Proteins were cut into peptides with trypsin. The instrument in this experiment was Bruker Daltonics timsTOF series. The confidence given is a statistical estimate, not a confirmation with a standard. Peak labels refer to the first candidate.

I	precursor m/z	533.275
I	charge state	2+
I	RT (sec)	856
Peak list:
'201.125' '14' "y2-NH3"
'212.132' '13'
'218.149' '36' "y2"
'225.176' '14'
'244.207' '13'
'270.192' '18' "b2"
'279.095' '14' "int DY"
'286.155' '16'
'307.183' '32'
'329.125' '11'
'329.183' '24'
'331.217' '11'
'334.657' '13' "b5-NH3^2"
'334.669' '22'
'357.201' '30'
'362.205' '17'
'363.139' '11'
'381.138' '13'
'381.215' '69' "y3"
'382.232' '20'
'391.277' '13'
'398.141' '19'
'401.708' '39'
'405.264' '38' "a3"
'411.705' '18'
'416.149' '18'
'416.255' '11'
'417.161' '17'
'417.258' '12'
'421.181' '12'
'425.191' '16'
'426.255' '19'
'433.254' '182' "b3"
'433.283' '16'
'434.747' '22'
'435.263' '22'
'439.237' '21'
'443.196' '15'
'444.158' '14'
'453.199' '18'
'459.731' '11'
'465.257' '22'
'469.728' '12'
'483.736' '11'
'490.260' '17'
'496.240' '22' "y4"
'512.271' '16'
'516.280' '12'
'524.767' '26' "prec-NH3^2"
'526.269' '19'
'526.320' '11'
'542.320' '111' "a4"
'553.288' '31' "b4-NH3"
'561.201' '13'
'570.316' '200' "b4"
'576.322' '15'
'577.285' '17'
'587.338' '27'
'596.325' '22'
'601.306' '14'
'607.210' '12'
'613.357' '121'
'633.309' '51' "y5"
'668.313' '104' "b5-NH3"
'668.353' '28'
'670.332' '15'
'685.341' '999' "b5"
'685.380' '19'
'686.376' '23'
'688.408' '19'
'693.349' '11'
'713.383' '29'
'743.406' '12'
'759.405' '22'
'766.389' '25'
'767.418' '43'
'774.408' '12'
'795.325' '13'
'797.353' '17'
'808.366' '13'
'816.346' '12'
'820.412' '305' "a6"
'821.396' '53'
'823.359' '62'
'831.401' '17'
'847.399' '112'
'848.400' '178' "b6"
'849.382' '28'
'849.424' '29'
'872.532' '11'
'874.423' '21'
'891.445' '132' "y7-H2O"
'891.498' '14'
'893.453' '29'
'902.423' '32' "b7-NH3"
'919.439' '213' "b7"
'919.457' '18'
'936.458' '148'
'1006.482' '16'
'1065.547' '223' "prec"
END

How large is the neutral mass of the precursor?
The calculation (m/z − 1.00728) × 2 returns 1064.535 Da.

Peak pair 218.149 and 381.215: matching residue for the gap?
Between the peaks lies a gap of 163.066, matching tyrosine (Y), for which the residue mass is 163.063.

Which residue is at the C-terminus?
K (lysine).

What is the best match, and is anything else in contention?
RLYHDYAK
Confidence: confident, 99%
Close rivals: nothing close

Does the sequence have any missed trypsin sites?
Missed cleavage count: 1; located after R1.